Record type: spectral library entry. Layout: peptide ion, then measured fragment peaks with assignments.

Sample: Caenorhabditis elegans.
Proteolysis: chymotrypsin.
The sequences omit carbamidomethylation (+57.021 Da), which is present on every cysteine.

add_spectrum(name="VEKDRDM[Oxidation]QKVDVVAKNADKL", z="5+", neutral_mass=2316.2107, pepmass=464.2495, peak_mz=[201.124,560.305,759.437,260.198,688.402,628.344,226.119,999.493,1243.578,1231.612,215.103,244.130,1146.560,1261.589,858.505,1064.552,200.140,446.262,308.976,229.119,375.225,1296.659,240.135,429.211,709.327,644.302,1459.733,1082.563,186.088,1197.602,1132.546,646.352,1342.647,743.374,1314.649,1395.731,314.172,1167.614,1431.717,790.353], y=[100,84,81,55,49,46,42,42,41,40,39,37,37,36,35,35,34,34,33,33,31,31,30,30,29,28,27,26,26,25,25,25,25,25,24,23,22,22,22,22], assignment=["a2","y5","y7","y2","y6","b5","","","","","internal-VD","internal-KD","b9","","y8","","internal-AK","y4","","b2","y3","b11-CH4SO","","internal-KNAD","","","b12","b9-CH4SO","internal-NA","","","","b11-H2O","b6","","b12-CH4SO","internal-VDV","","",""])
Match probability: 0.99

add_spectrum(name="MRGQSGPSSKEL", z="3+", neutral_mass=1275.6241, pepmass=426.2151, peak_mz=[617.283,129.102,589.289,660.358,473.230,563.305,445.235,216.135,432.210,362.198,532.267,541.239,345.173,529.263,414.198,389.240,511.252,476.272,400.220,560.263,599.273,554.252,288.150,303.167,243.134,582.247,547.274,485.230,525.225,479.262,542.252,198.124,488.241,457.236,238.083,545.294,132.102,285.156,506.251,327.166], y=[100,81,71,67,56,50,50,47,47,41,37,33,29,29,29,27,25,23,23,22,19,19,19,19,19,19,17,16,15,15,13,12,12,11,11,11,11,10,10,10], assignment=["b6","","a6","y6","b4","y5","a4","","internal-SSKE","","a5","","b3","internal-PSSKE","","y3","","y4","internal-PSSK","b5","b6-H2O","","b2","internal-SSK","y2-H2O","","","","","","b5-H2O","","","","","y5-H2O","y1","internal-SSK-H2O","",""])
Match probability: 0.99

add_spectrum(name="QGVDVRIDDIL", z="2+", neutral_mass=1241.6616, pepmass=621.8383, peak_mz=[981.464,980.481,1128.490,599.316,998.491,1224.661,982.422,843.496,1083.476,1000.435,954.426,714.342,1110.479,382.172,1114.611,958.520,132.102,964.410,166.086,1094.547,129.102,120.081,866.435,506.261,201.123,227.103,168.077,1065.465,136.076,215.139,427.193,433.232,547.287,500.245,226.156,1223.561,239.151,185.165,229.119,1057.591], y=[100,77,49,44,34,33,27,27,26,22,21,21,21,20,19,15,14,14,12,12,11,11,10,10,10,10,9,9,9,8,8,8,8,8,8,8,7,7,7,7], assignment=["b9-NH3","b9-H2O","","","b9","","","y7","","","","","","b4-H2O","y10","y8","y1","","","b10-NH3","","","b8-NH3","","internal-ID-CO","","b2-H2O","","","","","b8-H2O++","b10-H2O++","internal-RIDD","","","","","internal-ID","y9"])
Match probability: 0.99

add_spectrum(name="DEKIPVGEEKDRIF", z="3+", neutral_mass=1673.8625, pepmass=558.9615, peak_mz=[1189.624,993.501,1092.571,807.438,169.134,486.257,678.395,1302.709,217.082,550.300,240.135,435.273,197.129,789.426,911.460,935.486,373.173,181.061,1024.545,583.310,1171.613,383.194,245.077,1042.556,197.165,1430.802,355.162,353.219,371.230,337.152,918.471,254.150,1102.555,975.490,211.145,166.087,199.072,755.359,258.145,1116.664], y=[100,75,27,22,20,20,20,15,15,14,12,10,9,8,7,7,6,5,5,5,5,5,5,4,4,4,4,4,4,4,4,4,3,3,3,3,3,3,2,2], assignment=["y10","y8","y9","y6","internal-PV-CO","b4","y5","y11","a2","y4","internal-EK-H2O","y3","internal-PV","y6-H2O","","","b3","","","b5","y10-H2O","internal-PVGE","b2","","","y12","b3-H2O","internal-EKI-H2O","internal-EKI","","y7-H2O","internal-PVG","","y8-H2O","internal-IP","y1","","","internal-EK",""])
Match probability: 0.99

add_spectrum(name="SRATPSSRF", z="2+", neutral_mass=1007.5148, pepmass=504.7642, peak_mz=[861.457,227.115,593.306,843.448,831.447,964.500,765.392,817.431,990.517,600.312,978.516,244.141,298.152,305.162,694.355,618.323,446.237,949.479,904.468,166.087,687.346,826.421,185.093,120.081,576.281,411.201,815.452,704.372,659.350,115.087,572.318,757.399,175.119,202.119,547.286,209.104,973.491,582.302], y=[100,12,11,9,8,7,6,6,5,4,3,3,3,3,3,3,3,3,2,2,2,2,2,2,2,1,1,1,1,1,1,1,1,1,1,1,1,1], assignment=["","b2-NH3","y5","b8","","","y7","","","b6","","b2","b3-NH3","y2-NH3","y6","","","","y8-NH3","y1","b7","b8-NH3","","immonium F","y5-NH3","","a8","","a7","","a6","","","","","","","b6-H2O"])
Match probability: 0.99